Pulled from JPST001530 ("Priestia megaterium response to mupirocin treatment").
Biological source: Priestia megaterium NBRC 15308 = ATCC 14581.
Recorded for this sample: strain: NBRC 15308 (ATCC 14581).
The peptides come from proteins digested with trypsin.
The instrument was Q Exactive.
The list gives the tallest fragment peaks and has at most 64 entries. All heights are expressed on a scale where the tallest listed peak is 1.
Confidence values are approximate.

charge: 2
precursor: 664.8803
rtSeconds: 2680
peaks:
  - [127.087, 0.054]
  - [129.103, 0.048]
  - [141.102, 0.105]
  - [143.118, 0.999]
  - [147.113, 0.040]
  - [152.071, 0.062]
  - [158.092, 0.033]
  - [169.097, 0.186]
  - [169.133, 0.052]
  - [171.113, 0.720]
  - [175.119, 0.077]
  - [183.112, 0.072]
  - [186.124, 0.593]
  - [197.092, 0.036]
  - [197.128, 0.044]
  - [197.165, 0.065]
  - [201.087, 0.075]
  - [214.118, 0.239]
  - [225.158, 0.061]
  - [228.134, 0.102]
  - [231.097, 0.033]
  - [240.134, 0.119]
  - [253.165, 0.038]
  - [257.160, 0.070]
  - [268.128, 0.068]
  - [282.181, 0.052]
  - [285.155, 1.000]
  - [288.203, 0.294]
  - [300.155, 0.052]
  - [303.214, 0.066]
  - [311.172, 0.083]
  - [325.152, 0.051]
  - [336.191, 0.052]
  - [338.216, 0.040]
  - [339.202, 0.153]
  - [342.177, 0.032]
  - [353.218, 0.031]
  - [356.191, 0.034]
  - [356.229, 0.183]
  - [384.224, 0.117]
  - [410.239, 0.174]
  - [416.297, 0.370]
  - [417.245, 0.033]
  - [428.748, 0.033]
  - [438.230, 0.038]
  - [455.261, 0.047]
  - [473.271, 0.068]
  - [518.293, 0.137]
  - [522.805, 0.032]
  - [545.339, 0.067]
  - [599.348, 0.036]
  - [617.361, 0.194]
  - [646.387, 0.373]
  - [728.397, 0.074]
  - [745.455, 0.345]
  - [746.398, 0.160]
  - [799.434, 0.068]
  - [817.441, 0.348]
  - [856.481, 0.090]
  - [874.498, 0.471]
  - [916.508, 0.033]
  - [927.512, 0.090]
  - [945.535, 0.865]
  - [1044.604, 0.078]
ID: GLNVAEVTELRK (prob. 0.99)
Modified residues: none
Intensity explained: 70%
Backbone bonds with an ion: 10 of 11
Residues whose order the peaks leave open: G1-L2
What each peak is: 129.103 (y1-H2O), 143.118 (a2), 147.113 (y1), 171.113 (b2), 186.124 (NV-CO internal), 201.087 (AE internal), 214.118 (NV internal), 228.134 (LN internal), 231.097 (TE internal), 257.160 (a3), 268.128 (b3-NH3), 285.155 (b3), 300.155 (VAE internal), 303.214 (y2), 356.229 (a4), 384.224 (b4), 416.297 (y3), 428.748 (y7-H2O^2), 438.230 (b5-NH3), 455.261 (b5), 473.271 (y8^2), 522.805 (y9^2), 545.339 (y4), 646.387 (y5), 745.455 (y6), 856.481 (y7-H2O), 874.498 (y7), 945.535 (y8), 1044.604 (y9)